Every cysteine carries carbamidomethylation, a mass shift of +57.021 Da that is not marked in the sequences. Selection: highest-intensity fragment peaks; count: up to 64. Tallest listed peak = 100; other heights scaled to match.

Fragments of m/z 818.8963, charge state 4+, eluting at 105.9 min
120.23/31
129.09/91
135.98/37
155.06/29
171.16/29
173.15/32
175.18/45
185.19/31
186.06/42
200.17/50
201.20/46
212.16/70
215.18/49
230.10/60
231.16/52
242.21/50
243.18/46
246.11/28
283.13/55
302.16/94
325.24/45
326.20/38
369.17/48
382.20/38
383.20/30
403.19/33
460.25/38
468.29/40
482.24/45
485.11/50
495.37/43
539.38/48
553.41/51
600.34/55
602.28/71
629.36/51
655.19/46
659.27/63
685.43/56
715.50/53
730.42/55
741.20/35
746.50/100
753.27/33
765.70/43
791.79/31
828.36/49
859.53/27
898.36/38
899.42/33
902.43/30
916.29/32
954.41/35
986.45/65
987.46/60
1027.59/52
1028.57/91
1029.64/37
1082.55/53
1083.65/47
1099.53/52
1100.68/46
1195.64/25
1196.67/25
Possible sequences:
1. LEEDHEYLTEGGVFTEDLIETWISYKR (0.90)
PTMs: none | Formula: C148H218N34O50 | Monoisotopic mass: 3271.5561 Da | Mass error: -0.0 ppm | Matched intensity: 12% | Backbone bonds with an ion: 6 of 26 | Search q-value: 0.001 | Protein: Glutamine synthetase (glnA, A0R079) | Order taken from the database: L1-E6, L8-L18, E20-I23, S24-K26
What each peak is: y1+ = 175.18, y4+ = 553.41, y8+ = 1082.55, y9+ = 1195.64, b6+ = 753.27, b7+ = 916.29, a2+ = 215.18, F immonium = 120.23, Y immonium = 135.98

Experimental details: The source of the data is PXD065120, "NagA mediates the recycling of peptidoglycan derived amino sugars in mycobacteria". Organism of origin: Mycolicibacterium smegmatis. Sample conditions: material: whole cells; medium: Middlebrook 7H9; time: mid-exponential phase (OD600 0.8); genotype: nagA deletion mutant. Digestion enzyme: trypsin. Instrument: Orbitrap Fusion. Low-resolution MS/MS; allow 0.5 m/z on fragment masses.